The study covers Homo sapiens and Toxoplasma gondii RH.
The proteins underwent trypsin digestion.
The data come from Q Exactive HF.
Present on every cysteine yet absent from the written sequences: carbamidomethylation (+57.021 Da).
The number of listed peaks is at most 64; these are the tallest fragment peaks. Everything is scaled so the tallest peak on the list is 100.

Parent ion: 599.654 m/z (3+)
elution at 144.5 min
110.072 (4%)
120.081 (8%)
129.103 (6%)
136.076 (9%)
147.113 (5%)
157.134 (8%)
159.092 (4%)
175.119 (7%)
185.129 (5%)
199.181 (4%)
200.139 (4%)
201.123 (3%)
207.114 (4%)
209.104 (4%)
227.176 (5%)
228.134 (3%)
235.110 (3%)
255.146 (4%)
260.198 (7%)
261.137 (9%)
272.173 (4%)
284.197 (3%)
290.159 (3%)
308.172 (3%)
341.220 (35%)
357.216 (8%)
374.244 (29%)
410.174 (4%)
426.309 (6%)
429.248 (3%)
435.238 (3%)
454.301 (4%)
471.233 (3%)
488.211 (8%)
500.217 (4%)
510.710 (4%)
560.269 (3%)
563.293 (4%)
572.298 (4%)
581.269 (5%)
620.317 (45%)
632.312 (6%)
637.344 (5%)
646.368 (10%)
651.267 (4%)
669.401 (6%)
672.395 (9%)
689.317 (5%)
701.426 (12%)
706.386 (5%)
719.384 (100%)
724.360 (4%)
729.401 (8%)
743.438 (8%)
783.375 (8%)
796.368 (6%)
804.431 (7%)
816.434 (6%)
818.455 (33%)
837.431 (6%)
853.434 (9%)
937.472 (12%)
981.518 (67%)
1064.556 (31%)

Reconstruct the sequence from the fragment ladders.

Given a precursor m/z of 599.654 and a charge of 3+, the neutral mass equals 1795.940 Da.

y ladder, starting at 19.018 for water plus a proton, read from the C-terminus:
y1 175.119: +156.101 = R
y2 272.173: +97.054 = P
y3 435.238: +163.065 = Y
y4 563.293: +128.055 = Q
y5 620.317: +57.024 = G
y6 719.384: +99.067 = V
y7 818.455: +99.071 = V
y8 981.518: +163.063 = Y
End of the y ladder to MH+: 815.43 = an open gap

From a start of one proton (1.007), the b ions read from the N-terminal end:
b2 185.129: +184.122 = tentatively A + L/I, order unknown
b3 284.197: +99.068 = V
b(n) 669.401: +385.204 = an open gap
b(n) 816.434: +147.033 = M(+15.99)

From these steps alone: [184.122 Da]V[385.204 Da]M[Oxidation]YVVGQYPR.

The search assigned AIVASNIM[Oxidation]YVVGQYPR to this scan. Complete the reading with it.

Gap 184.122 -> AI (184.121)
Gap 385.204 -> ASNI (385.196)
Whole peptide: calculated 1795.929 Da, measured 1795.940.

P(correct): 99%
Labelled peaks: imm. Y 136.076, a2 157.134, y1 175.119, b2 185.129, int. NI-CO 200.139, int. NI 228.134, y2-NH3 255.146, y2 272.173, b3 284.197, int. M[Oxidation]YV 410.174, y3 435.238, y4 563.293, y5 620.317, b7 669.401, y6 719.384, b8 816.434, y7 818.455, y8 981.518, y9-CH4SO 1064.556